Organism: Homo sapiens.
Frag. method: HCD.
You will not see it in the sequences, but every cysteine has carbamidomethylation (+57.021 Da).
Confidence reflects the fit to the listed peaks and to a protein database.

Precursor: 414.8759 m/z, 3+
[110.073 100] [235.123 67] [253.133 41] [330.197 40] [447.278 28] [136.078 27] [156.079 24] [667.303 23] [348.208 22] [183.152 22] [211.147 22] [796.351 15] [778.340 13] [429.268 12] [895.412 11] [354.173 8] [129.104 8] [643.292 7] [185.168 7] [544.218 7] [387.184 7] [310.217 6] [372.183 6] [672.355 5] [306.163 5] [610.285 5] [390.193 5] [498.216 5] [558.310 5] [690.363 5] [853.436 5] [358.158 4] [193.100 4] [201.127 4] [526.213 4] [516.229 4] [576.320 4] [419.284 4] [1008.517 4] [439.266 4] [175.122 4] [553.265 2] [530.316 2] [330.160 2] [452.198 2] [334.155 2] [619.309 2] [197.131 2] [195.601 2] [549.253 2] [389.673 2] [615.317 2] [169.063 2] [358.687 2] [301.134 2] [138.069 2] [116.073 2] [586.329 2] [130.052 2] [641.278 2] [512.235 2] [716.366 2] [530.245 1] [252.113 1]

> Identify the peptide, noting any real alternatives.
HPLVEGGYHPH, confident, 99%

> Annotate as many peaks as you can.
y1 156.079
y2 253.133
y3 390.193
y3^2 195.601
y4 553.265
y5 610.285
y6 667.303
y6^2 334.155
y7 796.351
y8 895.412
y9 1008.517
b2 235.123
b3 348.208
b4 447.278
b5 576.320
b7 690.363
b8 853.436
y1-18 138.069
y3-18 372.183
y7-18 778.340
y7-18^2 389.673
b3-18 330.197
b4-18 429.268
b5-18 558.310
b7-18 672.355
a4 419.284
internal PL-28 183.152
internal PL 211.147
internal YH 301.134
internal PLV 310.217
internal GYH 358.158
imm. H 110.073
imm. Y 136.078

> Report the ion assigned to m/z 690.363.
m/z 690.363 is due to b7, that is, the first 7 residues (HPLVEGG), charge 1+.